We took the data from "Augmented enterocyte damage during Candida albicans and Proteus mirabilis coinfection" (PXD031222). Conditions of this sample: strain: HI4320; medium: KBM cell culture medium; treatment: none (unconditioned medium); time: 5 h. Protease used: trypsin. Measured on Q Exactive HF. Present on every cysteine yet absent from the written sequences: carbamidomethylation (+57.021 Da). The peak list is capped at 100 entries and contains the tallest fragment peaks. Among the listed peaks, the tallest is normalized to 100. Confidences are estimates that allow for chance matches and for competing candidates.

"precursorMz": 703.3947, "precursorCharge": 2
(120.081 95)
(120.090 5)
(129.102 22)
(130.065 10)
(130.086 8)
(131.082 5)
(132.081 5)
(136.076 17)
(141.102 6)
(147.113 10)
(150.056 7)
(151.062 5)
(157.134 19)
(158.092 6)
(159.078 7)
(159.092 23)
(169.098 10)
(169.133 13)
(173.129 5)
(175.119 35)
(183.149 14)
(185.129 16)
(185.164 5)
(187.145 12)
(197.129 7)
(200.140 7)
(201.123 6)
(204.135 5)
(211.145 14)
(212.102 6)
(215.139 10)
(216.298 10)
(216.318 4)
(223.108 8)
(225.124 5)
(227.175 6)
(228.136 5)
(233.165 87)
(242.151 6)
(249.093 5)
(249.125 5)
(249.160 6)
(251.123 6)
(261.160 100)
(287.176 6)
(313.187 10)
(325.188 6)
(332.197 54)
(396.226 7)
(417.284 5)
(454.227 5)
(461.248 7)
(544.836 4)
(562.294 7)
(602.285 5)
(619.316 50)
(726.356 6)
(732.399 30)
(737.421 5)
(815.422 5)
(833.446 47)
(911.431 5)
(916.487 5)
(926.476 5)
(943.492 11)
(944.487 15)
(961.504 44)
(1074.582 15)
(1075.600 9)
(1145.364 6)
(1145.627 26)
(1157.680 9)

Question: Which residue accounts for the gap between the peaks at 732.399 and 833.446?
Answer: Gap 101.047: threonine (T), residue mass 101.048.

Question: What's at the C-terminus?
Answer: R = arginine.

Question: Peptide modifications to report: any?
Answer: None to report.

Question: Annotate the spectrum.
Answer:
- 175.119: y1
- 461.248: y4
- 562.294: y5
- 619.316: y6
- 732.399: y7
- 833.446: y8
- 961.504: y9
- 1074.582: y10
- 1145.627: y11
- 261.160: b2
- 332.197: b3
- 158.092: y1-NH3
- 602.285: y6-NH3
- 943.492: y9-H2O
- 944.487: y9-NH3
- 233.165: a2
- 131.082: int. GT-CO
- 157.134: int. LA-CO
- 159.078: int. GT
- 185.129: int. LA
- 187.145: int. TL-CO
- 197.129: int. TL-H2O
- 215.139: int. TL
- 242.151: int. LQ
- 313.187: int. ALQ
- 120.081: immonium F

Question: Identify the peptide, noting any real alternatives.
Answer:
* FLALQTLGTQSAR, 99%

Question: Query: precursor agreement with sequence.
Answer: Theory gives m/z 703.3935; the error is then +1.7 ppm.